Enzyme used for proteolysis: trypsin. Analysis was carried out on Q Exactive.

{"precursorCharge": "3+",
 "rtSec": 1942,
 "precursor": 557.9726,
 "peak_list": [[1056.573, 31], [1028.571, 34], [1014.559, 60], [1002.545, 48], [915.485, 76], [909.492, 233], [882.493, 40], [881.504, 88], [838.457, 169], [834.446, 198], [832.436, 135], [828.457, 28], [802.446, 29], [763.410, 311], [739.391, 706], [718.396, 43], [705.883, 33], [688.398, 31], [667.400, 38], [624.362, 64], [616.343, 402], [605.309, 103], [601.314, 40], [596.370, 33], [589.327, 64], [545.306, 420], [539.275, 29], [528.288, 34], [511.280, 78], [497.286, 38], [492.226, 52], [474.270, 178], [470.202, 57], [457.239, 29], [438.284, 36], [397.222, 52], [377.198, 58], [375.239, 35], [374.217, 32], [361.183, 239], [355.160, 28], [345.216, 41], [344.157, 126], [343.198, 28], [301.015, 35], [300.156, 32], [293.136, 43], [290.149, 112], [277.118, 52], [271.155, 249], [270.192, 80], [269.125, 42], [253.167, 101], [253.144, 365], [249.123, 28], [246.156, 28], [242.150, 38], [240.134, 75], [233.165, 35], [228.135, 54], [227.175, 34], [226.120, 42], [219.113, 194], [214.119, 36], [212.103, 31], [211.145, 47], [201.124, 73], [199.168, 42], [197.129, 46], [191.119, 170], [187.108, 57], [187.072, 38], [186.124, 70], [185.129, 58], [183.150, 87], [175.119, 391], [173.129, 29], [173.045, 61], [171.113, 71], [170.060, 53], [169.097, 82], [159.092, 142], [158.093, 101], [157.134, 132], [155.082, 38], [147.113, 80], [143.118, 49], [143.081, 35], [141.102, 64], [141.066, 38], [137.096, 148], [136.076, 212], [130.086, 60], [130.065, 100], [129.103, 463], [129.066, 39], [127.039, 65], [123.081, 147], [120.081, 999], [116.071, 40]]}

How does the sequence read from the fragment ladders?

For the precursor at m/z 557.9726 in charge state 3+, the neutral mass is 1670.896 Da.

In the y series, reading runs from the C-terminus and begins at water plus a proton (19.018):
y1 175.119: +156.101 = R
y 361.183: +186.064 = possibly W, or A + D, or E + G
y 474.270: +113.087 = L/I
y 545.306: +71.036 = A
y 616.343: +71.037 = A
y 763.410: +147.067 = F
y 834.446: +71.036 = A
MH+ - last y ion: 837.46 = a gap that this step does not resolve

b fragments, read from the N-terminus, starting with one proton (1.007):
b2 270.192: +269.185 = possibly L/I + R
b4 438.284: +168.092 = possibly A + P
b5 624.362: +186.078 = W
b6 739.391: +115.029 = D
b7 838.457: +99.066 = V
b8 909.492: +71.035 = A
b9 1056.573: +147.081 = F

The steps fix {269.185}{168.092}WDVAFAAL{186.064}R, where a mass stands for residues that they leave open. Read L as L or I.

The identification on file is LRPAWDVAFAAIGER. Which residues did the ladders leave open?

LR accounts for the 269.185 gap (calc. 269.185).
PA accounts for the 168.092 gap (calc. 168.090).
GE accounts for the 186.064 gap (calc. 186.064).
The peptide's calculated mass is 1670.889 Da.

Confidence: 99%
Matched peaks: 120.081 = imm. F | 141.102 = internal PA-CO | 143.081 = internal AA | 143.118 = internal VA-CO | 157.134 = internal AI-CO | 158.093 = y1-NH3 | 159.092 = imm. W | 169.097 = internal PA | 171.113 = internal VA | 175.119 = y1 | 185.129 = internal AI | 187.072 = internal GE | 191.119 = internal AF-CO | 219.113 = internal AF | 242.150 = internal AIG | 253.167 = b2-NH3 | 270.192 = b2 | 290.149 = internal AFA | 300.156 = internal IGE | 344.157 = y3-NH3 | 361.183 = y3 | 438.284 = b4 | 457.239 = y4-NH3 | 470.202 = internal PAWD | 474.270 = y4 | 511.280 = internal RPAW | 545.306 = y5 | 596.370 = a5 | 616.343 = y6 | 624.362 = b5 | 739.391 = b6 | 763.410 = y7 | 834.446 = y8 | 838.457 = b7 | 881.504 = a8 | 909.492 = b8 | 1028.571 = a9 | 1056.573 = b9